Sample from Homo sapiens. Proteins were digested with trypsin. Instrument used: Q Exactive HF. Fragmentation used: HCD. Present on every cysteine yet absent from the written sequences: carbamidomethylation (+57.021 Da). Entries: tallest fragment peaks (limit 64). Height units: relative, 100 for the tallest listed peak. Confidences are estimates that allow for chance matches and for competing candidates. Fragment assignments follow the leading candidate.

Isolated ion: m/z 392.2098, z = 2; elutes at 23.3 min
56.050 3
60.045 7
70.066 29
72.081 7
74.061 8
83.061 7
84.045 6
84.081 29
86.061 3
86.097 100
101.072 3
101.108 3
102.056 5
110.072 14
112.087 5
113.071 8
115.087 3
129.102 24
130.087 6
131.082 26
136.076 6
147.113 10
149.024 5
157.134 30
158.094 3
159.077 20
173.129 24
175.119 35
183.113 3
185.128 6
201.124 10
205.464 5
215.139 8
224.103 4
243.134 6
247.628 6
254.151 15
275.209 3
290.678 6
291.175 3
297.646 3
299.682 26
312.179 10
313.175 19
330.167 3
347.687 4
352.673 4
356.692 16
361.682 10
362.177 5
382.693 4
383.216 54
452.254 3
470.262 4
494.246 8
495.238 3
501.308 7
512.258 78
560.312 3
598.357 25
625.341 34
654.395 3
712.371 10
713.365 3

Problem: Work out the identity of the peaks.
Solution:
- 60.05: imm S
- 84.05: imm E-H2O
- 86.10: imm L/I
- 102.06: imm E
- 110.07: imm H
- 112.09: imm R-NH3
- 131.08: a2
- 158.09: y1-NH3
- 159.08: b2
- 173.13: int. SL-CO
- 175.12: y1
- 183.11: int. SL-H2O
- 201.12: int. SL
- 215.14: int. LE-CO
- 243.13: int. LE
- 247.63: y4-H2O^2
- 254.15: b3-H2O
- 312.18: y2
- 313.18: y5^2
- 330.17: int. SLE
- 347.69: y6-H2O^2
- 356.69: y6^2
- 383.22: y3
- 494.25: y4-H2O
- 512.26: y4
- 625.34: y5
- 712.37: y6

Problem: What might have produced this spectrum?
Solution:
  ASLEAHR 98%

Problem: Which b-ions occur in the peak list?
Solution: b2.